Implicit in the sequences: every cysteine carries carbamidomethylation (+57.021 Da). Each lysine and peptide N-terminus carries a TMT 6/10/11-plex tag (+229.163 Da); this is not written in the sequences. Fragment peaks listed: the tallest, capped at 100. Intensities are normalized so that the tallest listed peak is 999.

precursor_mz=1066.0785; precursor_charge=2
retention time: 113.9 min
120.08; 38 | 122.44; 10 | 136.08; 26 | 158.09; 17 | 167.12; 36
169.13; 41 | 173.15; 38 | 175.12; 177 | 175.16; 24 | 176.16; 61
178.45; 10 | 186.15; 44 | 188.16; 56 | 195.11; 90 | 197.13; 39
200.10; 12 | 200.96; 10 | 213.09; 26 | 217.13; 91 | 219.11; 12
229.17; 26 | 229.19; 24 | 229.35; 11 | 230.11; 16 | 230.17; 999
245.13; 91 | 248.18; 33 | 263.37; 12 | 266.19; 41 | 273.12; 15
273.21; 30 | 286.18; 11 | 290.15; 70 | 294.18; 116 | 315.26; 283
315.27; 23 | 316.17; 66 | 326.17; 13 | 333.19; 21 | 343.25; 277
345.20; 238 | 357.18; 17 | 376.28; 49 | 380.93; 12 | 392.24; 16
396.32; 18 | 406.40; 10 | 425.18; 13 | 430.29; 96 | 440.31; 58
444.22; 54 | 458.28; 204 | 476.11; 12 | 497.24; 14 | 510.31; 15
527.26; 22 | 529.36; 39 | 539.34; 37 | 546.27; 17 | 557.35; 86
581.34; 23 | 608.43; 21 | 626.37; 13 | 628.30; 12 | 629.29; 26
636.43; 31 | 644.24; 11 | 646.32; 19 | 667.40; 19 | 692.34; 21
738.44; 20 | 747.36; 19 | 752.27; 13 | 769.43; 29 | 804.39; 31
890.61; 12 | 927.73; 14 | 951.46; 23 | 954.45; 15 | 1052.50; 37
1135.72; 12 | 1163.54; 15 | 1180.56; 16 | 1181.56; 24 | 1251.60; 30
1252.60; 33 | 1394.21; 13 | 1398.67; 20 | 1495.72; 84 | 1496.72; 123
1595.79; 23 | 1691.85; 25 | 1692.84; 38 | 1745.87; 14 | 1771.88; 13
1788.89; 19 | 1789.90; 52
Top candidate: LPPVPFAQTFGTNLEDR
Confidence in the match: 0.99
Modified residues: only the fixed ones
Molecular formula: C95[13C]4H152N23[15N]O28
Calculated mass: 2130.1312 Da
Error: +5.3 ppm
Explained intensity: 56%
Source protein: Microtubule-associated protein 2 (Map2, P20357)
Protein's organism: Mus musculus
Precursor neutral mass: 2130.142 Da
Order taken from the database: P3-V4, N13-E15
Identified fragments:
m/z 120.08: immonium F
m/z 158.09: y1-NH3+
m/z 175.12: y1+
m/z 230.17: whole tag
m/z 273.12: y2-NH3+
m/z 290.15: y2+
m/z 294.18: int PPV
m/z 315.26: a1+
m/z 316.17: int PFA
m/z 343.25: b1+
m/z 357.18: int NLE
m/z 440.31: b2+
m/z 444.22: int PFAQ
m/z 608.43: a4+
m/z 629.29: y5-NH3+
m/z 636.43: b4+
m/z 646.32: y5+
m/z 692.34: int PFAQTF
m/z 747.36: y6+
m/z 804.39: y7+
m/z 951.46: y8+
m/z 1052.50: y9+
m/z 1163.54: y10-NH3+
m/z 1180.56: y10+
m/z 1251.60: y11+
m/z 1252.60: y11+ isotope
m/z 1398.67: y12+
m/z 1495.72: y13+
m/z 1496.72: y13+ isotope
m/z 1691.85: y15+
m/z 1692.84: y15+ isotope
m/z 1771.88: y16-NH3+
m/z 1788.89: y16+

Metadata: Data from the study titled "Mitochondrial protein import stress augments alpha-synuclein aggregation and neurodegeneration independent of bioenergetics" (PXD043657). The sample was obtained from Mus musculus. Recorded for this sample: material: spinal cord, Triton X-100 insoluble fraction; extract: 0.5% Triton X-100 insoluble fraction. Protease: trypsin. Instrument used: Orbitrap Fusion Lumos.